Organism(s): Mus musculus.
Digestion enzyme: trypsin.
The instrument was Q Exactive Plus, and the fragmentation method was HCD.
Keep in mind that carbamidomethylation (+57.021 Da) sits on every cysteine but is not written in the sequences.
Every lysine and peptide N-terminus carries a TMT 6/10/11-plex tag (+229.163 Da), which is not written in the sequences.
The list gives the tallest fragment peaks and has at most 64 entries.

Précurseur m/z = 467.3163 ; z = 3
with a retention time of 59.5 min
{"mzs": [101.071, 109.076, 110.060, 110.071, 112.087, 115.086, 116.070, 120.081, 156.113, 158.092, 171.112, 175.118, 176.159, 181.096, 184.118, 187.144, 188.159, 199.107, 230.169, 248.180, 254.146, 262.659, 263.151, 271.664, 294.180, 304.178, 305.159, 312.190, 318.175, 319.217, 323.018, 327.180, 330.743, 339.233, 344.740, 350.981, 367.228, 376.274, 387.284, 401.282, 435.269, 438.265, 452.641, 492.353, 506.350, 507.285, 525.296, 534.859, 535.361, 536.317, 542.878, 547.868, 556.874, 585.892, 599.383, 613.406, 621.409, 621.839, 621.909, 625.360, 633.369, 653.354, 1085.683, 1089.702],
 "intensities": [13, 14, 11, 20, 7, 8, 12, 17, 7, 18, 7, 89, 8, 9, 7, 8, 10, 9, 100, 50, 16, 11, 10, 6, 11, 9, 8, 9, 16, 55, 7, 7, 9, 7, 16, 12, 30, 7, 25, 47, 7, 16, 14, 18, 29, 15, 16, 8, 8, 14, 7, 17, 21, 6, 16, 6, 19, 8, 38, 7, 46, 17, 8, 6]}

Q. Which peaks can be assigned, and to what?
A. 175.118 is y1 +R | 599.383 is y5 | 535.361 is y7^2 +KL | 344.740 is b2^2 +TK | 401.282 is b3^2 +L | 506.350 is b5^2 +PL | 556.874 is b6^2 +T | 158.092 is y1-NH3 | 547.868 is b6-H2O^2 | 294.180 is internal PLT-H2O | 312.190 is internal PLT | 112.087 is immonium R-NH3 | 230.169 is tag ion

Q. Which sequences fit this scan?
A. TKLPLTLR
Posterior probability: 0.99

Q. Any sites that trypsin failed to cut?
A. 1 skipped, after K2.